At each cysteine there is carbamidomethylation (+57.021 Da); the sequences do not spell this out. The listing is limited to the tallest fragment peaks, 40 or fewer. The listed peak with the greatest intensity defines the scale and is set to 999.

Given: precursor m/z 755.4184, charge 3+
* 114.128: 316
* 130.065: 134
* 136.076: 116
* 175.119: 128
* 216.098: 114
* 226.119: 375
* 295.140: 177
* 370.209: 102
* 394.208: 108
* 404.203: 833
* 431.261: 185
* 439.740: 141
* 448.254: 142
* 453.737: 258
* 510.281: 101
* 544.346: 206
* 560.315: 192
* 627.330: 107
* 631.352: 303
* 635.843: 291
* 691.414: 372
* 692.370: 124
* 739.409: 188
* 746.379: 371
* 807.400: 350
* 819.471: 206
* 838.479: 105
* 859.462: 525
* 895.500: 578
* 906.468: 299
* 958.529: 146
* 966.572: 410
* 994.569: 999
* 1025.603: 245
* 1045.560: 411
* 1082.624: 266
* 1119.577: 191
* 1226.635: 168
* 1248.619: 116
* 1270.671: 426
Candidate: TRPEIAAVGVPQSVIDAGSVAAR
Match probability: 0.99
Chemical formula: C97H166N30O32; Monoisotopic mass: 2263.2284 Da; Matched intensity: 56%; Bonds covered: 11 of 22; Organism: Mycobacterium tuberculosis; Precursor neutral mass: 2263.233 Da; Cleavage: one end was not made by the enzyme; Residues the ladder does not order: T1-A7, P11-Q12, G18-A22
Peak assignments: 175.119 y1 | 560.315 y6 | 631.352 y7 | 746.379 y8 | 859.462 y9 | 958.529 y10 | 1045.560 y11 | 1270.671 y13 | 635.843 y13++ | 739.409 b7 | 370.209 b7++ | 838.479 b8 | 895.500 b9 | 448.254 b9++ | 994.569 b10 | 627.330 y13-NH3++ | 439.740 b9-NH3++ | 966.572 a10 | 216.098 int. QS | 226.119 int. PQ

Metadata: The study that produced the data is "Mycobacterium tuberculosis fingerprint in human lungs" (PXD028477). The study covers Homo sapiens and Mycobacterium tuberculosis H37Rv. Sample details: material: exhaled breath condensate; extract: total protein, trypsin digest. Digestion: trypsin. The instrument in this experiment was Q Exactive HF-X.